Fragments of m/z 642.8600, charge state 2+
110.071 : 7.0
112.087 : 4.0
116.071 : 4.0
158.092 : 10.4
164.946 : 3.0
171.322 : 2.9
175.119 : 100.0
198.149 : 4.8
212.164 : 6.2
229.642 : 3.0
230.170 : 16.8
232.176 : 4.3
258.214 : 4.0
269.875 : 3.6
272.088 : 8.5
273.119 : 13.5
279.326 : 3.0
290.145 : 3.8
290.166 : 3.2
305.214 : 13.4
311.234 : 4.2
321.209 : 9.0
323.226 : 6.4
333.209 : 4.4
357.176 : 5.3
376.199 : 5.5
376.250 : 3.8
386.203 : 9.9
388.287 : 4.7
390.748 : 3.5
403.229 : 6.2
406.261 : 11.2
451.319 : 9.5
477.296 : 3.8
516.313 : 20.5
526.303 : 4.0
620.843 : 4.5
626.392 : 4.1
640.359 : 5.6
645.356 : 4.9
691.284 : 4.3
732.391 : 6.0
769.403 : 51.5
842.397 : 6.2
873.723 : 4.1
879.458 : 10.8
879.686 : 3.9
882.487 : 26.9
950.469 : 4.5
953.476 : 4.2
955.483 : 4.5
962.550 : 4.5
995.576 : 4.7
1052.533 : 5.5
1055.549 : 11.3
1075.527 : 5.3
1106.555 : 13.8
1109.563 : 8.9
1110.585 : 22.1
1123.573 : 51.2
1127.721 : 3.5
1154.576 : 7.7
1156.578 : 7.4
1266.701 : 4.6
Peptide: (tmtpro)-TFSEILDR - very strong, 99%
PTMs: a TMTpro tag on the N-terminus
Chemical formula: C51[13C]7H94N12[15N]2O18
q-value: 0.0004
Residues the ladder does not order: none
Ion assignments:
110.071 : 7.0 [?]
112.087 : 4.0 [Imm-R-NH3]
116.071 : 4.0 [?]
158.092 : 10.4 [y1-NH3]
164.946 : 3.0 [?]
171.322 : 2.9 [?]
175.119 : 100.0 [y1]
198.149 : 4.8 [?]
212.164 : 6.2 [?]
229.642 : 3.0 [?]
230.170 : 16.8 [?]
232.176 : 4.3 [?]
258.214 : 4.0 [?]
269.875 : 3.6 [?]
272.088 : 8.5 [?]
273.119 : 13.5 [y2-NH3]
279.326 : 3.0 [?]
290.145 : 3.8 [y2]
290.166 : 3.2 [?]
305.214 : 13.4 [intact tag]
311.234 : 4.2 [?]
321.209 : 9.0 [?]
323.226 : 6.4 [?]
333.209 : 4.4 [?]
357.176 : 5.3 [?]
376.199 : 5.5 [?]
376.250 : 3.8 [?]
386.203 : 9.9 [y3-NH3]
388.287 : 4.7 [?]
390.748 : 3.5 [?]
403.229 : 6.2 [y3]
406.261 : 11.2 [b1]
451.319 : 9.5 [?]
477.296 : 3.8 [?]
516.313 : 20.5 [y4]
526.303 : 4.0 [?]
620.843 : 4.5 [?]
626.392 : 4.1 [?]
640.359 : 5.6 [b3]
645.356 : 4.9 [y5]
691.284 : 4.3 [?]
732.391 : 6.0 [y6]
769.403 : 51.5 [b4]
842.397 : 6.2 [?]
873.723 : 4.1 [?]
879.458 : 10.8 [y7]
879.686 : 3.9 [?]
882.487 : 26.9 [b5]
950.469 : 4.5 [?]
953.476 : 4.2 [?]
955.483 : 4.5 [?]
962.550 : 4.5 [?]
995.576 : 4.7 [b6]
1052.533 : 5.5 [?]
1055.549 : 11.3 [?]
1075.527 : 5.3 [?]
1106.555 : 13.8 [?]
1109.563 : 8.9 [?]
1110.585 : 22.1 [?]
1123.573 : 51.2 [?]
1127.721 : 3.5 [?]
1154.576 : 7.7 [?]
1156.578 : 7.4 [?]
1266.701 : 4.6 [?]

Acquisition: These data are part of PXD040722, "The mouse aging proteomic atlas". Sample: Mus musculus. Recorded for this sample: strain: C57BL/6J; genotype: wild type; mixed in run: ages 6, 15, 24 and 30 months. The sample was digested using trypsin. The instrument was Orbitrap Fusion Lumos.